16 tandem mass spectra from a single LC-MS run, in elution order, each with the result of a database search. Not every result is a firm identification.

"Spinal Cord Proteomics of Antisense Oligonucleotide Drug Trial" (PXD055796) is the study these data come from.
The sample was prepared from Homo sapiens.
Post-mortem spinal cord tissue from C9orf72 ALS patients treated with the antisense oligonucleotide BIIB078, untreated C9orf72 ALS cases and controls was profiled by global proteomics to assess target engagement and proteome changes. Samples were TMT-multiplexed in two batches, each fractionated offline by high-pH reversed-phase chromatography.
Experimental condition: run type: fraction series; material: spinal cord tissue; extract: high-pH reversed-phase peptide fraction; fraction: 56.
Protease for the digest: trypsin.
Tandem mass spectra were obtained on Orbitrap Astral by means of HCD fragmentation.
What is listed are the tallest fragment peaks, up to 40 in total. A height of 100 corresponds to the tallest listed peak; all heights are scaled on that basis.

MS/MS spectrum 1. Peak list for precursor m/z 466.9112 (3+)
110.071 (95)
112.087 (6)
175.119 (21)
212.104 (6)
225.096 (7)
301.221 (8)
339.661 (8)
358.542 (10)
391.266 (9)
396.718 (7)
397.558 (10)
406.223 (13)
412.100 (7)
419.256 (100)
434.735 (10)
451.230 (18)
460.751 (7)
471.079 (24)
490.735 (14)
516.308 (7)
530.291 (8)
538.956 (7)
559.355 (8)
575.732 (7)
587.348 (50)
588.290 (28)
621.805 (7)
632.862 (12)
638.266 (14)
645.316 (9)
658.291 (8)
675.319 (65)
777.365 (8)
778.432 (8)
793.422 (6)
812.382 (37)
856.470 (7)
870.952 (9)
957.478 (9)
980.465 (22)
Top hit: (tmtpro)-NPAHSHFER
Est. probability: 0.99
Bond coverage: 7 of 8 | Precursor neutral mass: 1397.712 Da
Ions assigned: Imm-H (110.071), Imm-R-17 (112.087), y1 (175.119), int. HS (225.096), a1 (391.266), b5^2 (406.223), b1 (419.256), y3 (451.230), y8^2 (490.735), b2 (516.308), a3 (559.355), b3 (587.348), y4 (588.290), y5-17 (658.291), y5 (675.319), b5-18 (793.422), y6 (812.382), y8 (980.465)

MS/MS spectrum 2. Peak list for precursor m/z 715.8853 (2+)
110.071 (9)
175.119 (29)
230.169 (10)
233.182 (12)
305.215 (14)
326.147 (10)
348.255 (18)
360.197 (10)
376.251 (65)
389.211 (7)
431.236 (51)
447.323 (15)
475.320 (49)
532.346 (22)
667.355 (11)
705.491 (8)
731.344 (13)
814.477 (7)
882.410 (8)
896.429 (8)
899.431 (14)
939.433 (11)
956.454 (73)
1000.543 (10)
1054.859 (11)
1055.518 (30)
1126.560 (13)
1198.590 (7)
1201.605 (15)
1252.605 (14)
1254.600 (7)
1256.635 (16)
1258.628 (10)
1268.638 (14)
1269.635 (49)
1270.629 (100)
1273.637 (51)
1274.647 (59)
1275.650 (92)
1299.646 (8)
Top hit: (tmtpro)-AVGPAGGGEAGQR
Est. probability: 0.99
Bond coverage: 8 of 12 | Precursor neutral mass: 1429.756 Da
Ions assigned: y1 (175.119), whole tag (305.215), a1 (348.255), y3 (360.197), b1 (376.251), y4 (431.236), a2 (447.323), b2 (475.320), b3 (532.346), y8 (731.344), b7 (814.477), y10-17 (882.410), y10 (899.431), y11-17 (939.433), y11 (956.454), b9 (1000.543), y12 (1055.518)

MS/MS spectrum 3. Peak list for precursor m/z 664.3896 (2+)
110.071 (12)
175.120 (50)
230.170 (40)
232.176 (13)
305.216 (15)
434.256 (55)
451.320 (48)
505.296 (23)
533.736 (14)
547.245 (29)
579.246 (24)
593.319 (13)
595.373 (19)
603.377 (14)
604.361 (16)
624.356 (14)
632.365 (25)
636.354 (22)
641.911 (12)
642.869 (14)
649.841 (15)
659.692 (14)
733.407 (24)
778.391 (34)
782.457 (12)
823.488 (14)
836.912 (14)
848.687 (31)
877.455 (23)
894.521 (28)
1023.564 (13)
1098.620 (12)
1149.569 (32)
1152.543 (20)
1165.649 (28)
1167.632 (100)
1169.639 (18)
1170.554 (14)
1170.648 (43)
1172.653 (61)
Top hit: (tmtpro)-EAVESGK(tmtpro)
Est. probability: 0.95
Bond coverage: 5 of 6 | Precursor neutral mass: 1326.765 Da
Ions assigned: whole tag (305.216), b1 (434.256), y1 (451.320), b2 (505.296), y3 (595.373), b3 (604.361), b4 (733.407), y5 (823.488), b6 (877.455), y6 (894.521)

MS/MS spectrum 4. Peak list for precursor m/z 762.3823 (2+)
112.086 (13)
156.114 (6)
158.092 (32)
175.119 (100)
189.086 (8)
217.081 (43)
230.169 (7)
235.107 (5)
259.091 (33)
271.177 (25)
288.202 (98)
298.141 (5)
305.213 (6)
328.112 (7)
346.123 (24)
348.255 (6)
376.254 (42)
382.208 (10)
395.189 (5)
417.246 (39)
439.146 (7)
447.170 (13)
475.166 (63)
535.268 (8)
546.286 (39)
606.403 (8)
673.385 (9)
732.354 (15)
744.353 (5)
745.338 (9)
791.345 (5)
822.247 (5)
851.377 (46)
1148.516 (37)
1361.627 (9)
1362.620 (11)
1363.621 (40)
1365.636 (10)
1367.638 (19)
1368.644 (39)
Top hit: (tmtpro)-APAEPQGC(cam)SFR
Est. probability: 0.90
Bond coverage: 3 of 10 | Precursor neutral mass: 1522.750 Da
Ions assigned: Imm-R-17 (112.086), y1-17 (158.092), y1 (175.119), int. PAE (298.141), whole tag (305.213), a1 (348.255), b1 (376.254), b4 (673.385), y7 (851.377), y10 (1148.516)

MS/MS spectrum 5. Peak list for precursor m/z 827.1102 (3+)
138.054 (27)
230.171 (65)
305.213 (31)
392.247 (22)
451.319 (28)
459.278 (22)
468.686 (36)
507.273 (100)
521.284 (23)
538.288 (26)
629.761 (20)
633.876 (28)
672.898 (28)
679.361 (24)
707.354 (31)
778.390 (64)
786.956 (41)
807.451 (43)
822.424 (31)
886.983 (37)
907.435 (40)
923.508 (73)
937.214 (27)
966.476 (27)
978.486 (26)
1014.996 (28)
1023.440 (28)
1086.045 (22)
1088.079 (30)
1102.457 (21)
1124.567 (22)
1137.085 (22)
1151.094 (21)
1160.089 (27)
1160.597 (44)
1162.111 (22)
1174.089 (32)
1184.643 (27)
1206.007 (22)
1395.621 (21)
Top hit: (tmtpro)-SDAEAEIDMENSK(tmtpro)K(tmtpro)
Est. probability: 0.99
Bond coverage: 8 of 13 | Precursor neutral mass: 2478.309 Da
Ions assigned: whole tag (305.213), b1 (392.247), y1 (451.319), b2 (507.273), y6^2 (672.898), a4 (679.361), b4 (707.354), b5 (778.390), y8^2 (786.956), y10^2 (886.983), b6 (907.435), b13^2 (1014.996), b10 (1395.621)

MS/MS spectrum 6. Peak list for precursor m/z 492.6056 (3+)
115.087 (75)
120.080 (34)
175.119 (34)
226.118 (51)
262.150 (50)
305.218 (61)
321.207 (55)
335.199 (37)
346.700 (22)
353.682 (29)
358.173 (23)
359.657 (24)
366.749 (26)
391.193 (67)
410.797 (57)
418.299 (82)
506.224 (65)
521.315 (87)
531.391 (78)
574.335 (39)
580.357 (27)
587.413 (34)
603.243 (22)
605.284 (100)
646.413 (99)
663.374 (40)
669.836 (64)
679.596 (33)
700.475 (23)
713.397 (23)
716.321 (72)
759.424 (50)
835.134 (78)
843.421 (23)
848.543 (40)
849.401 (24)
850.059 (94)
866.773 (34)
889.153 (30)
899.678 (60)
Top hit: (tmtpro)-LIDPQVDESR
Est. probability: 0.99
Bond coverage: 8 of 9 | Precursor neutral mass: 1474.795 Da
Ions assigned: y1 (175.119), y2 (262.150), y6-18^2 (358.173), y3 (391.193), b1 (418.299), y4 (506.224), b2 (531.391), y5 (605.284), b3 (646.413), y6-17 (716.321)

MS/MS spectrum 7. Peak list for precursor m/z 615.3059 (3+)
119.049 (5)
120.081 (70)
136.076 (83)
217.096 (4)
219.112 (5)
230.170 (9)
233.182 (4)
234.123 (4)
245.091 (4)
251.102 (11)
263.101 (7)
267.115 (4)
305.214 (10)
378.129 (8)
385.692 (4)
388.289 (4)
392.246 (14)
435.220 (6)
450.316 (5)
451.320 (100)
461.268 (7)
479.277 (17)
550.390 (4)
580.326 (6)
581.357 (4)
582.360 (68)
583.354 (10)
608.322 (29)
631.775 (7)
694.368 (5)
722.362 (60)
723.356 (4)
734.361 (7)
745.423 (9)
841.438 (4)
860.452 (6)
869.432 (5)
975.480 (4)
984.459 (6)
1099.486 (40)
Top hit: (tmtpro)-GTDSGFDDTLENLR
Est. probability: 0.40
Close rivals: (tmtpro)-GTDSGDFDTLENLR (0.35)
Two adjacent residues could be the other way round.
Precursor neutral mass: 1842.896 Da
Ions assigned under the best match: Imm-F (120.081), whole tag (305.214), int. FDD (378.129), a5 (694.368), b5 (722.362), y6 (745.423), a6 (841.438), y7 (860.452), b6 (869.432), y8 (975.480), b7 (984.459), b8 (1099.486)

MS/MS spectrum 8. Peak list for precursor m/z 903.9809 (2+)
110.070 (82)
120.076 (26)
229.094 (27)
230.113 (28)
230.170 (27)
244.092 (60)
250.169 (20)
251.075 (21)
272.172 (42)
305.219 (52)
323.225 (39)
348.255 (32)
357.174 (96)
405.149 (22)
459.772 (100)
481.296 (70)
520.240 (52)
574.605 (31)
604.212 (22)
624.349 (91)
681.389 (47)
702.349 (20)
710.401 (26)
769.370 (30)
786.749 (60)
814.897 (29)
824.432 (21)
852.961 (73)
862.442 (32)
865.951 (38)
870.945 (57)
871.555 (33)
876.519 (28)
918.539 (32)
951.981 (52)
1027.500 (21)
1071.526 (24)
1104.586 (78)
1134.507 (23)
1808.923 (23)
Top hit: (ac)-SNIYIQEPPTNGK(tmtpro)
Est. probability: 0.90
Bond coverage: 3 of 12 | Precursor neutral mass: 1805.947 Da
Ions assigned: b2 (244.092), b3 (357.174), b4 (520.240)

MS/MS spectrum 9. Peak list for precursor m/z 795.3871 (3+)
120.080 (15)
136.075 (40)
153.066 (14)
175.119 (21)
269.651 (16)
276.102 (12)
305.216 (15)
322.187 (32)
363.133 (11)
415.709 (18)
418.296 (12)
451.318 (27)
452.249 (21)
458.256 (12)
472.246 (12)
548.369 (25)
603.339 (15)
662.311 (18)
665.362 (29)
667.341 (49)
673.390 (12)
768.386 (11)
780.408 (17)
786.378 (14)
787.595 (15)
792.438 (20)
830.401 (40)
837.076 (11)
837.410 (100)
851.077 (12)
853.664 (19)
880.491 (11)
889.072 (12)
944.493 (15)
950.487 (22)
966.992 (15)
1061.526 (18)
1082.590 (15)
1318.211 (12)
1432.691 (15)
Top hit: (tmtpro)-M(ox)SQYLESM(ox)QIGDTIEFR
Est. probability: 0.99
Bond coverage: 8 of 16 | Precursor neutral mass: 2383.139 Da
Ions assigned: Imm-F (120.080), Imm-Y (136.075), y1 (175.119), int. M(ox)Q (276.102), whole tag (305.216), y2 (322.187), int. SM(ox)Q (363.133), b1 (452.249), b3-64 (603.339), y5 (665.362), b3 (667.341), b4 (830.401), y7 (837.410), y8 (950.487), y9-17 (1061.526)

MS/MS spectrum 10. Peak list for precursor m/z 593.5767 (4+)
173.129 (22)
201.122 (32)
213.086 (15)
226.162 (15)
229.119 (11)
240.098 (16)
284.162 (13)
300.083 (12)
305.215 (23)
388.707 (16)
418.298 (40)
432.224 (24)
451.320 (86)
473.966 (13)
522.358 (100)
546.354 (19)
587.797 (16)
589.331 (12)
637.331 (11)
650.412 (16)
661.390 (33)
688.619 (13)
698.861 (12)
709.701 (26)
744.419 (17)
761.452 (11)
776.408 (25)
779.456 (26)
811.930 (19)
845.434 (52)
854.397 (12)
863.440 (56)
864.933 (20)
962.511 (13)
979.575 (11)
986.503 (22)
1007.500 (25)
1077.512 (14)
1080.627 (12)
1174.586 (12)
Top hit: (tmtpro)-LQDDSVETVTSIEQAK(tmtpro)
Est. probability: 0.99
Bond coverage: 12 of 15 | Precursor neutral mass: 2370.278 Da
Ions assigned: int. TV-28 (173.129), int. TV (201.122), y1^2 (226.162), int. VE (229.119), whole tag (305.215), b1 (418.298), y1 (451.320), y2 (522.358), b2 (546.354), y3 (650.412), b3 (661.390), y4-18 (761.452), b4 (776.408), y4 (779.456), b5-18 (845.434), b5 (863.440), b6 (962.511), y6 (979.575), y7 (1080.627), b8-18 (1174.586)

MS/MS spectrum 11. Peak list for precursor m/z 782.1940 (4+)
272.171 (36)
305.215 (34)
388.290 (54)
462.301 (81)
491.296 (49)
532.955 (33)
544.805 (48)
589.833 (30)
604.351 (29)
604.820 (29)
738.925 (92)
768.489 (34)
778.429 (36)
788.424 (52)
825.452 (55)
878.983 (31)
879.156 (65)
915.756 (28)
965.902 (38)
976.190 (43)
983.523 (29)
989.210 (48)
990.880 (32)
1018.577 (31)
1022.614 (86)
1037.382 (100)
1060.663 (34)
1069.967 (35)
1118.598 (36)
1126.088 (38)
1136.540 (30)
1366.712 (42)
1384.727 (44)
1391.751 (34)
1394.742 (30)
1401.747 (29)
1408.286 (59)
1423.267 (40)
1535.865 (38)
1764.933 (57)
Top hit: (tmtpro)-WK(tmtpro)PPMIDNPSYQGIWK(tmtpro)PR
Est. probability: 0.90
Bond coverage: 8 of 17 | Precursor neutral mass: 3124.747 Da
Ions assigned: y2 (272.171), whole tag (305.215), b2^2 (462.301), b1 (491.296), b7^2 (738.925), y11^2 (825.452), b10-18^2 (878.983), y17^3 (879.156), y6 (1060.663), b14^2 (1118.598), y10 (1535.865), y12 (1764.933)

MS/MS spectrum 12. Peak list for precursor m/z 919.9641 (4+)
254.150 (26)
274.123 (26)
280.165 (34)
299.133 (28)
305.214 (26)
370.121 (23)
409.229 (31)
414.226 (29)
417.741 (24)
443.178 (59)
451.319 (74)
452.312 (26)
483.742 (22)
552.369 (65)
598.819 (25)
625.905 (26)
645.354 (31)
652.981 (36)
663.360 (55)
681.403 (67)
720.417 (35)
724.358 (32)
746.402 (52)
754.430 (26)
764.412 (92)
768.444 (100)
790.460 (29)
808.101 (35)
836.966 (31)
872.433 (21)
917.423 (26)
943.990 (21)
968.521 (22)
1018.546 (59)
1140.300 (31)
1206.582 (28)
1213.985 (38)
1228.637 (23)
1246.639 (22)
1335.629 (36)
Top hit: (tmtpro)-EQTTPSEEEQPISVNAC(cam)LIDISYSETK(tmtpro)
Est. probability: 0.90
Bond coverage: 10 of 26 | Precursor neutral mass: 3675.827 Da
Ions assigned: int. C(cam)L (274.123), whole tag (305.214), int. PSEE (443.178), y1 (451.319), y2 (552.369), b3-18 (645.354), b3 (663.360), y3 (681.403), b4-18 (746.402), b4 (764.412), y4 (768.444), y6 (1018.546), b8 (1206.582), y8-18 (1228.637), y8 (1246.639), b9 (1335.629)

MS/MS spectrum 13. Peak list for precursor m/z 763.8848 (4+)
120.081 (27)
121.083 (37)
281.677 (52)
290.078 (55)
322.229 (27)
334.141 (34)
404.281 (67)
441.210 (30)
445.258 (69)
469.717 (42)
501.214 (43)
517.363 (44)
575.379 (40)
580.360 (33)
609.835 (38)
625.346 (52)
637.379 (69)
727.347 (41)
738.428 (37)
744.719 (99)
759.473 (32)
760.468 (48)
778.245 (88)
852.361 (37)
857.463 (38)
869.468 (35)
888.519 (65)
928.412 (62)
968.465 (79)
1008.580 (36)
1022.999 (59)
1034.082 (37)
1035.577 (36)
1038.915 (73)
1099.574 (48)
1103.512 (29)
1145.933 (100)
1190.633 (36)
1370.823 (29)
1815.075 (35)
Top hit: unidentified
Precursor neutral mass: 3051.510 Da

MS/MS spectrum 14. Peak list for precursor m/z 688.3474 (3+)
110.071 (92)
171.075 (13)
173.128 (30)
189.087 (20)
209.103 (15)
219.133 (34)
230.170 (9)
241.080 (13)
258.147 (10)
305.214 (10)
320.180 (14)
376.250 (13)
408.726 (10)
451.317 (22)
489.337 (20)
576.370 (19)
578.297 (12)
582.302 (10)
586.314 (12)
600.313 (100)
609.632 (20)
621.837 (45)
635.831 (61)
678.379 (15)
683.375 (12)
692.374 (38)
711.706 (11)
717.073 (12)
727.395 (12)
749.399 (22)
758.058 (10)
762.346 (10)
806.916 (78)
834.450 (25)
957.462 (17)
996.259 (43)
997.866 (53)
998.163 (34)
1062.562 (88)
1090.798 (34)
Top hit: (tmtpro)-AISEELDHALNDMTSI
Est. probability: 0.99
Bond coverage: 12 of 15 | Precursor neutral mass: 2062.020 Da
Ions assigned: Imm-H (110.071), int. TS-18 (171.075), int. TS (189.087), int. HA (209.103), y2 (219.133), whole tag (305.214), y3 (320.180), b1 (376.250), b2 (489.337), b3 (576.370), b8^2 (600.313), b9^2 (635.831), b10-18^2 (683.375), b10^2 (692.374), b11^2 (749.399), b12^2 (806.916), b5 (834.450), b15-18^2 (957.462), b7 (1062.562)

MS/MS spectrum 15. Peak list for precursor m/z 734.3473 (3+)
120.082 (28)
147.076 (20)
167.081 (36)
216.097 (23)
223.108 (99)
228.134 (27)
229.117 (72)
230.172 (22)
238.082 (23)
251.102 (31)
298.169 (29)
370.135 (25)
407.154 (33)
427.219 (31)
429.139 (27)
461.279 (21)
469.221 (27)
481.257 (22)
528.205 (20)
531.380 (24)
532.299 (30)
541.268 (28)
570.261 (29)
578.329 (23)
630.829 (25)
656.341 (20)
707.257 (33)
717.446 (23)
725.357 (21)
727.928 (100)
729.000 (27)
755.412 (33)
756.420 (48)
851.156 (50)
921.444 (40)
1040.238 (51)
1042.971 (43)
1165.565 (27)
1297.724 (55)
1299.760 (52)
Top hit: not identified
Precursor neutral mass: 2200.020 Da

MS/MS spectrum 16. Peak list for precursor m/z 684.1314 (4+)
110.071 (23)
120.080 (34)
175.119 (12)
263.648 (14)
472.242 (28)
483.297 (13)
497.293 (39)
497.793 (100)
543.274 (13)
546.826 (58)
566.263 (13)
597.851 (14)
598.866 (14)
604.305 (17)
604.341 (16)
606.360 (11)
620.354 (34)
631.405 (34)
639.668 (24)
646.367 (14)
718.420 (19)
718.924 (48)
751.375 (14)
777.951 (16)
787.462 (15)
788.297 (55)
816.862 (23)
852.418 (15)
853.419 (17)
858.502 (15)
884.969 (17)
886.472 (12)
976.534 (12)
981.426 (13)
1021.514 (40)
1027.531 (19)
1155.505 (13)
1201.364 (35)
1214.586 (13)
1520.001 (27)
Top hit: (tmtpro)-LVNPQHVFLTFLPATFSDVQR
Est. probability: 0.90
Bond coverage: 8 of 20 | Precursor neutral mass: 2732.496 Da
Ions assigned: Imm-H (110.071), Imm-F (120.080), y1 (175.119), b6^2 (497.293), b7^2 (546.826), y5 (604.305), b8^2 (620.354), b3 (631.405), b10-18^2 (718.420), y6 (751.375), y7 (852.418), y7+i (853.419)